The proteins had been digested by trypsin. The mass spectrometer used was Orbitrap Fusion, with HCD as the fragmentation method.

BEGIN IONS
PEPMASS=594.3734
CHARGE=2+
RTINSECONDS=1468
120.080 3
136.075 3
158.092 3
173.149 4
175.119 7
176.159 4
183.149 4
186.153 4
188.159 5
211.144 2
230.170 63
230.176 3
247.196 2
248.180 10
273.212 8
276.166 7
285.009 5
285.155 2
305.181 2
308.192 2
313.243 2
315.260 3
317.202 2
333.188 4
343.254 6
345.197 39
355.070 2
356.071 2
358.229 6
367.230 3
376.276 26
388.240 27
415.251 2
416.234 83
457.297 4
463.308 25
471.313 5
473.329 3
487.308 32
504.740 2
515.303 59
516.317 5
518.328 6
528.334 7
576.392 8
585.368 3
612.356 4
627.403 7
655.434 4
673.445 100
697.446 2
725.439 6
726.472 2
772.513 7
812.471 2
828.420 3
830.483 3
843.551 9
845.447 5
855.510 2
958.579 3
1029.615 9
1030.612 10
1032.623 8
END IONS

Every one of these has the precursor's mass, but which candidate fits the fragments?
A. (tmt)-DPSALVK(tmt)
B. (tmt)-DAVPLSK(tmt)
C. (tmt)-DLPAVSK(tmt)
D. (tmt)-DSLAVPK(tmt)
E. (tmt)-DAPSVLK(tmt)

B
Series b and y, matched ions: 4 for A, 12 for B, 6 for C, 5 for D and 6 for E.

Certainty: 99%
Ions assigned:
183.15  int. PL-CO
211.14  int. PL
230.17  intact tag
317.20  a(1)
345.20  b(1)
376.28  y(1)
388.24  a(2)
416.23  b(2)
463.31  y(2)
487.31  a(3)
515.30  b(3)
576.39  y(3)
585.37  parent-H2O^2+
612.36  b(4)
655.43  y(4)-H2O
673.45  y(4)
697.45  a(5)
725.44  b(5)
772.51  y(5)
812.47  b(6)
843.55  y(6)